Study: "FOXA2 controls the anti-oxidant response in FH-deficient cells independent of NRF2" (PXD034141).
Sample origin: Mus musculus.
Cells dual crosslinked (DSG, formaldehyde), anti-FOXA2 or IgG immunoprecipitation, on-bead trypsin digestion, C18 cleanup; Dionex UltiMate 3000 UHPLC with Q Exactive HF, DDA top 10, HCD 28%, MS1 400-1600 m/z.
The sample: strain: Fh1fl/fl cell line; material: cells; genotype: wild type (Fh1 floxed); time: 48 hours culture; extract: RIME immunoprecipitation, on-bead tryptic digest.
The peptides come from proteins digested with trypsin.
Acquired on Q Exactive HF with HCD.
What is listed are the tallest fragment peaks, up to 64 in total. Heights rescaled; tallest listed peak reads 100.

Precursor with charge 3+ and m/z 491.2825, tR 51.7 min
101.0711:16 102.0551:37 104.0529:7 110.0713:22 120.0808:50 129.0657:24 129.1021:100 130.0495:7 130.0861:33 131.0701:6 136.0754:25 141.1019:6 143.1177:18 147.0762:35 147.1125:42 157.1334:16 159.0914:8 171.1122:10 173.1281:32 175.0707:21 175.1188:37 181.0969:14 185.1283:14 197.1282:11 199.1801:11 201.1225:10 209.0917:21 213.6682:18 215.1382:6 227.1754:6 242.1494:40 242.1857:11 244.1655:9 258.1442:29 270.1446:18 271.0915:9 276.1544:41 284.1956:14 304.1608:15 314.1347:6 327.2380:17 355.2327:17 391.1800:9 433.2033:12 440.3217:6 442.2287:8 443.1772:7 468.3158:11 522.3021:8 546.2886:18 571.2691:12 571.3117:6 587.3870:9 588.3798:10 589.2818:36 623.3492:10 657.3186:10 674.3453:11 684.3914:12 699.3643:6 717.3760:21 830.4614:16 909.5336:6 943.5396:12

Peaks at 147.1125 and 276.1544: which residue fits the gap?
gap=129.0419; residue=glutamate (E); residue mass=129.0426

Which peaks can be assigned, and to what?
{"129.1021": "y1-H2O", "147.1125": "y1", "276.1544": "y2", "242.1494": "int IAG", "102.0551": "E immonium", "589.2818": "y5", "147.0762": "a2", "130.0861": "y1-NH3", "258.1442": "y2-H2O", "717.3760": "y6", "175.0707": "b2", "270.1446": "b3-H2O", "355.2327": "int IAGL", "830.4614": "y7", "284.1956": "int GLL", "943.5396": "y8", "571.2691": "y5-H2O", "684.3914": "y13-NH3²⁺", "391.1800": "y3", "442.2287": "int KPTN(+0.98)", "443.1772": "int PTN(+0.98)E", "699.3643": "y6-H2O", "314.1347": "int PTN(+0.98)"}

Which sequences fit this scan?
SSIAGLLLKPTN(+0.98)EK
Posterior probability: 99%

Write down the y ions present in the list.
y1, y2, y3, y5, y6, y7 and y8.

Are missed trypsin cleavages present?
None were missed.

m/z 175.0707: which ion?
For m/z 175.0707, the assignment is b2: the first 2 residues (SS), charge 1+.